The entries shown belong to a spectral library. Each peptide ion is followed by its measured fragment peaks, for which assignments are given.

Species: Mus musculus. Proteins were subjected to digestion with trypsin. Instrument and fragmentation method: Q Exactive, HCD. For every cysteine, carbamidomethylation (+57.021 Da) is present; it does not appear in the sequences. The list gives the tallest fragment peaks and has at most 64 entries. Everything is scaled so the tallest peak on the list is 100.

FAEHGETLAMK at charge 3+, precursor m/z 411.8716
86.061 (I=2)
86.097 (I=34) imm L/I
87.056 (I=3)
92.330 (I=6)
101.072 (I=2)
102.056 (I=6) imm E
103.055 (I=5)
104.054 (I=9) imm M
110.072 (I=22) imm H
113.071 (I=5)
120.081 (I=100) imm F
129.066 (I=2)
129.103 (I=20) y1-H2O
130.087 (I=14) y1-NH3
131.082 (I=6)
136.076 (I=15)
143.119 (I=2)
147.113 (I=21) y1
156.077 (I=15)
159.077 (I=7)
173.093 (I=2)
173.129 (I=4)
175.120 (I=12)
183.150 (I=19)
191.119 (I=4) a2
201.124 (I=5)
203.119 (I=5)
207.113 (I=5)
211.145 (I=8)
235.121 (I=7)
240.099 (I=5)
243.113 (I=3) b4²⁺
249.098 (I=4) internal EH-H2O
251.121 (I=4)
253.130 (I=20)
267.111 (I=4) internal EH
271.108 (I=8)
278.154 (I=7) y2
299.104 (I=4)
304.163 (I=2)
332.196 (I=26)
333.213 (I=6)
340.162 (I=6)
345.215 (I=4)
349.192 (I=4) y3
354.213 (I=6)
394.208 (I=10)
443.726 (I=10) y8²⁺
444.231 (I=11) y8²⁺ isotope
447.303 (I=4)
451.231 (I=5)
453.245 (I=12)
462.278 (I=2) y4
475.288 (I=2)
497.281 (I=3)
499.244 (I=4) y9-H2O²⁺
543.767 (I=7) y10²⁺
564.317 (I=6)
566.332 (I=9)
588.372 (I=5)
610.363 (I=4)
663.381 (I=6)
749.384 (I=7) y7
809.374 (I=4)
Match confidence: 99%

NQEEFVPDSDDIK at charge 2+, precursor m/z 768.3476
125.595 (I=7)
129.448 (I=6)
129.460 (I=8)
130.087 (I=7) y1-NH3
132.077 (I=14)
136.076 (I=10)
147.113 (I=12) y1
184.165 (I=7)
226.082 (I=11) b2-NH3
243.108 (I=45) b2
309.027 (I=7)
343.160 (I=8)
372.152 (I=14) b3
440.625 (I=7)
530.172 (I=8) internal PDSDD
577.279 (I=16) y5
789.360 (I=100) y7
888.432 (I=14) y8
925.886 (I=9)
1080.542 (I=11)
1176.553 (I=9)
1293.592 (I=12) y11
Match confidence: 99%

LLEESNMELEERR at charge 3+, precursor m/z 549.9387
120.081 (I=6)
129.102 (I=4)
136.076 (I=8)
142.122 (I=9)
152.108 (I=4)
159.092 (I=4)
166.114 (I=4) y2²⁺
169.134 (I=4)
175.120 (I=5) y1
183.113 (I=3)
187.144 (I=28)
193.086 (I=4)
197.129 (I=8)
199.180 (I=32) a2
215.139 (I=26)
227.176 (I=21) b2
243.133 (I=4)
270.173 (I=4)
330.123 (I=6)
331.220 (I=21) y2
356.220 (I=4) b3
358.158 (I=6)
360.182 (I=5)
371.260 (I=4)
375.061 (I=4)
483.044 (I=4)
532.208 (I=8)
538.762 (I=34) y8²⁺
559.918 (I=5)
596.274 (I=26)
618.319 (I=5)
660.791 (I=42)
670.808 (I=4)
717.336 (I=100)
740.511 (I=15)
741.517 (I=32)
759.353 (I=7) y12-NH3²⁺
767.857 (I=52) y12²⁺
773.361 (I=6)
853.547 (I=7)
870.555 (I=19)
871.561 (I=31)
1180.060 (I=5)
Match confidence: 99%